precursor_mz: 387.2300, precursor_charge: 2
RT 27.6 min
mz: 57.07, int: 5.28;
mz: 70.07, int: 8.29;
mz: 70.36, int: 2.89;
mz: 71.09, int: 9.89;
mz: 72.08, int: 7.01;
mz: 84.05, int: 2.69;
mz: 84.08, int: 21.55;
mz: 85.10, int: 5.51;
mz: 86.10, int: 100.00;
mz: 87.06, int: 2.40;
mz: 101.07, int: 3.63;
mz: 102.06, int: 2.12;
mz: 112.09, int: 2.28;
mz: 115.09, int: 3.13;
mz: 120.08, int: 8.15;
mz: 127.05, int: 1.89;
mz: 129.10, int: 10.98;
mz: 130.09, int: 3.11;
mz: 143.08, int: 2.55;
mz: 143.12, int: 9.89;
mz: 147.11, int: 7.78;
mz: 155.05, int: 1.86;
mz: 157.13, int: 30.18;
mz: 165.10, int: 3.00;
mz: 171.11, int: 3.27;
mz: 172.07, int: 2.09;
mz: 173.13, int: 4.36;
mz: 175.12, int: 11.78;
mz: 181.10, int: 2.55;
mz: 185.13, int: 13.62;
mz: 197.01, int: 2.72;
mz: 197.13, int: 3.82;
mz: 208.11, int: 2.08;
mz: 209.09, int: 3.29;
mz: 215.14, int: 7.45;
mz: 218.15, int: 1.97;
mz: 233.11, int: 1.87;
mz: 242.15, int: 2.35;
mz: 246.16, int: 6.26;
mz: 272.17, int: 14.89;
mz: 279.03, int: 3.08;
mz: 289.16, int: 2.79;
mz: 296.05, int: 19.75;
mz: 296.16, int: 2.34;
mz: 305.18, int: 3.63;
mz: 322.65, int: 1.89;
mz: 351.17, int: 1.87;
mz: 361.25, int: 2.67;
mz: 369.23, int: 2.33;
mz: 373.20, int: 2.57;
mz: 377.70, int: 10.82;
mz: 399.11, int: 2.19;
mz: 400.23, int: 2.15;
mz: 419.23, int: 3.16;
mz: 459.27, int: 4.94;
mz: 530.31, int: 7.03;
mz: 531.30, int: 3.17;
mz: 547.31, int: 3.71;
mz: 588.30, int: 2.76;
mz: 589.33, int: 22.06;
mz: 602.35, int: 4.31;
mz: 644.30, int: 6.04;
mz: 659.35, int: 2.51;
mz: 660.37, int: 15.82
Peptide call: LAGLNSAK (confidence 0.99)
Modified residues: none
Intensity explained: 53%
Cleavages seen: 7 of 7
Observed mass: 772.445 Da
Fragment assignments:
* 84.08 = immonium K-NH3
* 86.10 = immonium L/I
* 87.06 = immonium N
* 129.10 = y1-H2O
* 130.09 = y1-NH3
* 143.12 = internal-GL-CO
* 147.11 = y1
* 157.13 = a2
* 171.11 = internal-GL
* 185.13 = b2
* 218.15 = y2
* 242.15 = b3
* 305.18 = y3
* 419.23 = y4
* 589.33 = y6
* 660.37 = y7

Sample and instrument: Cleaved with trypsin. Measurements were performed with Q Exactive as the instrument.